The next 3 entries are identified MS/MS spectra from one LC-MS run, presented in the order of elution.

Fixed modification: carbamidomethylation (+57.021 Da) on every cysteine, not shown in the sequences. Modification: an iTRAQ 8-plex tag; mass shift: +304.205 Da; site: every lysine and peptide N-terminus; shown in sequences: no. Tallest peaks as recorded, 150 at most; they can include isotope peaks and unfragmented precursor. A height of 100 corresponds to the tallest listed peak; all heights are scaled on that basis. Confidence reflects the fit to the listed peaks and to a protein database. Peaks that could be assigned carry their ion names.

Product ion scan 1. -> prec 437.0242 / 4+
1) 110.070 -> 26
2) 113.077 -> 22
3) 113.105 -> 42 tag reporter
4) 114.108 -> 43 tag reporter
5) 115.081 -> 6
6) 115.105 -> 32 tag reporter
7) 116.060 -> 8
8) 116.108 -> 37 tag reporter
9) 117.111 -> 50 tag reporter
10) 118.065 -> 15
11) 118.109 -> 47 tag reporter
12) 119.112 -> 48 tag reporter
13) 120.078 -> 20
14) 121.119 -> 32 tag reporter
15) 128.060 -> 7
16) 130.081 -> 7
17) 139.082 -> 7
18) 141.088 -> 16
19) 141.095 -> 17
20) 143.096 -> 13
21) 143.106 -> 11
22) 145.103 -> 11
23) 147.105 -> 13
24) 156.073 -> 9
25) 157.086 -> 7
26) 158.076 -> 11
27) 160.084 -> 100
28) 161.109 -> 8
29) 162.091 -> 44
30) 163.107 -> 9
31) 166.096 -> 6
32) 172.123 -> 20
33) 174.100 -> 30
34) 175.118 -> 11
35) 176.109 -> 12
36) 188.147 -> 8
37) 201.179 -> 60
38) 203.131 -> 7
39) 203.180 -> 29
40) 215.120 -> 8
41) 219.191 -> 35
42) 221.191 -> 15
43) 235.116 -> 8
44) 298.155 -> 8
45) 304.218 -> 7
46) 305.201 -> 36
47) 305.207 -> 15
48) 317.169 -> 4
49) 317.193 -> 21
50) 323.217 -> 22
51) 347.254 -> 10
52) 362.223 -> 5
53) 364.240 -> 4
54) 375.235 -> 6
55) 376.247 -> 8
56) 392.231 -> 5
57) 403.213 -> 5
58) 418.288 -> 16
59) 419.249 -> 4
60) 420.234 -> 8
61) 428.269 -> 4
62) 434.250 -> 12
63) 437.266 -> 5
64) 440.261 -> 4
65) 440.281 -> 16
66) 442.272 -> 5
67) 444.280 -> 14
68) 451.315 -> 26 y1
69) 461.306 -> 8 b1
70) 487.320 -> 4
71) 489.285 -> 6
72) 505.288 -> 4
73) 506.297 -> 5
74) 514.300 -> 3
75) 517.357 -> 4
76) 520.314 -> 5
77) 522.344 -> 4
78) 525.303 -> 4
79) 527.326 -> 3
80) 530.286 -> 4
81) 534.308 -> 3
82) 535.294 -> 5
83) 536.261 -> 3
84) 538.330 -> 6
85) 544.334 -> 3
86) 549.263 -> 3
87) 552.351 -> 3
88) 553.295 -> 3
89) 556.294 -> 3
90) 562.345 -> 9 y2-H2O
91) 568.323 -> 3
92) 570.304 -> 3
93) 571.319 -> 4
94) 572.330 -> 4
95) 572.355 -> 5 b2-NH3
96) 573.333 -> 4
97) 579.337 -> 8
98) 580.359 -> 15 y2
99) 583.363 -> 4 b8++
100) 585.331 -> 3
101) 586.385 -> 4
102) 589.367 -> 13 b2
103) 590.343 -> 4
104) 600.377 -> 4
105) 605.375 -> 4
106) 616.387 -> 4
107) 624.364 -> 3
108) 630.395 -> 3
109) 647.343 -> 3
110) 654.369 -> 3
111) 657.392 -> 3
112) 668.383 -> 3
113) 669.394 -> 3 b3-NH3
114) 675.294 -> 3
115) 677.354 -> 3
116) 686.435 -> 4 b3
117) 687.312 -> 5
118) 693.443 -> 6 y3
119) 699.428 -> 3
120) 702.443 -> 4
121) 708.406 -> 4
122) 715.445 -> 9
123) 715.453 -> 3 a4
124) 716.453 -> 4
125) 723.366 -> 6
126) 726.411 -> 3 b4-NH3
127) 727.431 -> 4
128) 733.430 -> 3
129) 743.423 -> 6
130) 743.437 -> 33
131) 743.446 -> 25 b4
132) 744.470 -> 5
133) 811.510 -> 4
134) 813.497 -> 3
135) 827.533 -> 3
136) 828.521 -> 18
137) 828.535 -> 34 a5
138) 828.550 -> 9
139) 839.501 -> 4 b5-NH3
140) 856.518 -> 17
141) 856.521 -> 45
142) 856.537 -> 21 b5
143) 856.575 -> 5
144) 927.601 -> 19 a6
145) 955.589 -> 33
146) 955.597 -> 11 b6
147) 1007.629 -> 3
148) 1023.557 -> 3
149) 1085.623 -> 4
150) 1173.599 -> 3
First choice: RQPGLVPLEK [90%]
Calculated mass: 1744.0821 Da
Error: -8.2 ppm
From protein: Nuclear pore complex protein Nup98-Nup96 (Nup98, Q6PFD9)
Protein positions: 1112-1121

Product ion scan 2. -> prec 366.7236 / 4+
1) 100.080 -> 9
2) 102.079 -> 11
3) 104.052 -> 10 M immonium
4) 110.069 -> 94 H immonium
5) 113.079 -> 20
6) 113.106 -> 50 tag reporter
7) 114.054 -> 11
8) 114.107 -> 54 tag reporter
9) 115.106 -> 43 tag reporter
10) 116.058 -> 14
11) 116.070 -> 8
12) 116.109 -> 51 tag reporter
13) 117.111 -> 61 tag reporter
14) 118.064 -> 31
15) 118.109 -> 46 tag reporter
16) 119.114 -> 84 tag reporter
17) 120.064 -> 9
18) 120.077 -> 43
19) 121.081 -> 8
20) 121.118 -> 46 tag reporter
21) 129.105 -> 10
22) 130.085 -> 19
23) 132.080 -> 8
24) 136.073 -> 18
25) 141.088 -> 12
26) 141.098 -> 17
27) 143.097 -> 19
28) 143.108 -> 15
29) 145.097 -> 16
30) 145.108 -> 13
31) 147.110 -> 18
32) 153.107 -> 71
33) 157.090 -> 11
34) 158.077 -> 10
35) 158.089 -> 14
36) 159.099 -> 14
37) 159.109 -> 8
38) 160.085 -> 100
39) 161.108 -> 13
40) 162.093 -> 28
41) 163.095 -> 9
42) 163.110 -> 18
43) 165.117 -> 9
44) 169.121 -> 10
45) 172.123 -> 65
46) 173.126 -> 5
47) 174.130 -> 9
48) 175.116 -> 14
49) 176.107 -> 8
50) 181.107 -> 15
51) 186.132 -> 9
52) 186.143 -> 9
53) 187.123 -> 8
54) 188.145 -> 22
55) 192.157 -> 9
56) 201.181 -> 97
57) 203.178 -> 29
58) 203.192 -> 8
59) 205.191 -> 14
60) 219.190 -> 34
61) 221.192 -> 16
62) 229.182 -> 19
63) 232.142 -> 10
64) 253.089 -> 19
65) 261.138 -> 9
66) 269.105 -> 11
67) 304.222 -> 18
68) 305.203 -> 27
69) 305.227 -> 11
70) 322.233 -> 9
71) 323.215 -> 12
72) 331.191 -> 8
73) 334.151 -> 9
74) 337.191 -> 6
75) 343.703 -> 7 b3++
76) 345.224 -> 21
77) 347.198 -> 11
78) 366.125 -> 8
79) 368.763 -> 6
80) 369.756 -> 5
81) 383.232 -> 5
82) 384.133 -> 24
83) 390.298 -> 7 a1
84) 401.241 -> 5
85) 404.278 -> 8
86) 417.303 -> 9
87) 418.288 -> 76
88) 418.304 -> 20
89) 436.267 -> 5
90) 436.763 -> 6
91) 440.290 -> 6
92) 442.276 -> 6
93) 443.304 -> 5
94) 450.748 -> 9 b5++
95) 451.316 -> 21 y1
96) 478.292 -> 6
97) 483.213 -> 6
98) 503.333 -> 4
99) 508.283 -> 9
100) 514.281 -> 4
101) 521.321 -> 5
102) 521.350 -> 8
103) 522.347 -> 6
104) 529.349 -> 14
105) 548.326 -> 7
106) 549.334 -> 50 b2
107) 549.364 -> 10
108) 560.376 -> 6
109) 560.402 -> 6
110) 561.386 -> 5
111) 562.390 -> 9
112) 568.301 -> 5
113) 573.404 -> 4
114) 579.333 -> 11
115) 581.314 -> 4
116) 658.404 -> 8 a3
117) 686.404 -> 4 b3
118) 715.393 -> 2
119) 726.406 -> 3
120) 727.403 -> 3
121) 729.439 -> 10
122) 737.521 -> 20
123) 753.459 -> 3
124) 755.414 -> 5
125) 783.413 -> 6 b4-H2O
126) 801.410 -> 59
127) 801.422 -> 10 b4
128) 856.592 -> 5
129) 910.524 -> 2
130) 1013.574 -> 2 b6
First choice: IMHDVIK [90%]
Calculated mass: 1462.8791 Da
Error: -9.4 ppm
From protein: Syntaxin-binding protein 1 (Stxbp1, O08599)
Protein positions: 14-20

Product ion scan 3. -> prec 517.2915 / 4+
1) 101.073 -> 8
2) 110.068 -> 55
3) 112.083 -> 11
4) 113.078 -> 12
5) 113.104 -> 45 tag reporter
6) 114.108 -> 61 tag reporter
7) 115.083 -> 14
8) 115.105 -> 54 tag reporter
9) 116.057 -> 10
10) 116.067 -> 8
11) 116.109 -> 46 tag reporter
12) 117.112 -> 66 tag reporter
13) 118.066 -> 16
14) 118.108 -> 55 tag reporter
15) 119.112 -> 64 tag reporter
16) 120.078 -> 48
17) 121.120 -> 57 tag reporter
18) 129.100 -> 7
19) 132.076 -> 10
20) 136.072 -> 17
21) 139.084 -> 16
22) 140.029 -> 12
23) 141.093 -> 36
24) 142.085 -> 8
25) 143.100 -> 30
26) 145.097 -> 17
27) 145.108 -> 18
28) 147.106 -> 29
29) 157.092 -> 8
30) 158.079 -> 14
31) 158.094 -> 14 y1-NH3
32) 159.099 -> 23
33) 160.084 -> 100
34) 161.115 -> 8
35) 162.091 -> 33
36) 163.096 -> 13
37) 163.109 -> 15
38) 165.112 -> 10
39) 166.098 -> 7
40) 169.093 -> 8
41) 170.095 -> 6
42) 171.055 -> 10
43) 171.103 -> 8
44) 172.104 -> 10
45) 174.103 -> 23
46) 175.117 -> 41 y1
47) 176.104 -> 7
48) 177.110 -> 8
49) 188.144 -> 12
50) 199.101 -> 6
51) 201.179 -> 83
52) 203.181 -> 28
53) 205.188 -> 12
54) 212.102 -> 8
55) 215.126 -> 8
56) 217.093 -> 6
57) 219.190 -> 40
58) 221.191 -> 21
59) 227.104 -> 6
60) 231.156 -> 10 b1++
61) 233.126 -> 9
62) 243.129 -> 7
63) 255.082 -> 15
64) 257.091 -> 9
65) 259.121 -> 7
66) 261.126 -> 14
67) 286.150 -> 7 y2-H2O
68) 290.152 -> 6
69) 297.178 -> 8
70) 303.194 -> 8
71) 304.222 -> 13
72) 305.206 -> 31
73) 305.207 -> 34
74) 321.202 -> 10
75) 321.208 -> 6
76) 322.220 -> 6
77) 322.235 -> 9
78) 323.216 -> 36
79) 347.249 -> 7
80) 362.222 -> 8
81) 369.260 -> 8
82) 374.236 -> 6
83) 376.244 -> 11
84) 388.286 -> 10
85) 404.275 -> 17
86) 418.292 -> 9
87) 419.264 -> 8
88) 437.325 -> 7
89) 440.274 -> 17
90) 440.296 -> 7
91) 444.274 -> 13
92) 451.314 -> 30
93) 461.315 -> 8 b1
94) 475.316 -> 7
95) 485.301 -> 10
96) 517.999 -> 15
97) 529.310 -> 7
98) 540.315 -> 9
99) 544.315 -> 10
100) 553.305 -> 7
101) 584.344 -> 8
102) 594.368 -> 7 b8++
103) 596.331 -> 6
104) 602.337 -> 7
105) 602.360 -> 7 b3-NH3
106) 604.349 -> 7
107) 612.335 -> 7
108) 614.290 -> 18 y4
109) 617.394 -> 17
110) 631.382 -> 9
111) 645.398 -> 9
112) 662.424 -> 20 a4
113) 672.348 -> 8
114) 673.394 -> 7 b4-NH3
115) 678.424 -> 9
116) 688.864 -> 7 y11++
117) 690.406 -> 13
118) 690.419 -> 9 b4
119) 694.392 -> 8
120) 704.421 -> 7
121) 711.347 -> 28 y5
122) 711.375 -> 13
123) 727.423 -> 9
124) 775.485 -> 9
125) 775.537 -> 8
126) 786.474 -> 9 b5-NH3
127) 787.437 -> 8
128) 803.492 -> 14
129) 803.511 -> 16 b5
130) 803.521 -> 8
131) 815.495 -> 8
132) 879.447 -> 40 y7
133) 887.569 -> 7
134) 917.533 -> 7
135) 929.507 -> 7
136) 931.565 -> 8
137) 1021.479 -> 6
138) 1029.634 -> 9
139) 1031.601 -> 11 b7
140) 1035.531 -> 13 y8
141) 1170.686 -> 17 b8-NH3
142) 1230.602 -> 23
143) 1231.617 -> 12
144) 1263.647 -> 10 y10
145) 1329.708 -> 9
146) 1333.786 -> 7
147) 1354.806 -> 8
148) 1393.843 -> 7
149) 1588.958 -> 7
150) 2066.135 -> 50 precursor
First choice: RASALIDRPAPYFER [90%]
Calculated mass: 2065.1376 Da
Error: -0.3 ppm

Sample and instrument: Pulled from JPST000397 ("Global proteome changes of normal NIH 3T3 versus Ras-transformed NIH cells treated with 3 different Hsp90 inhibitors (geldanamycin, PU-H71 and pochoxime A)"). The biological source of the sample is Mus musculus. Sample details: material: cultured fibroblast cells; time: 24 h treatment; medium: DMEM with 10% fetal bovine serum; mixed in run: normal NIH-3T3 and Ras-transformed NIH-3T3 cells treated with vehicle (DMSO), geldanamycin, PU-H71 or pochoxime A. The sample was digested using trypsin. The spectra were recorded on TripleTOF 5600.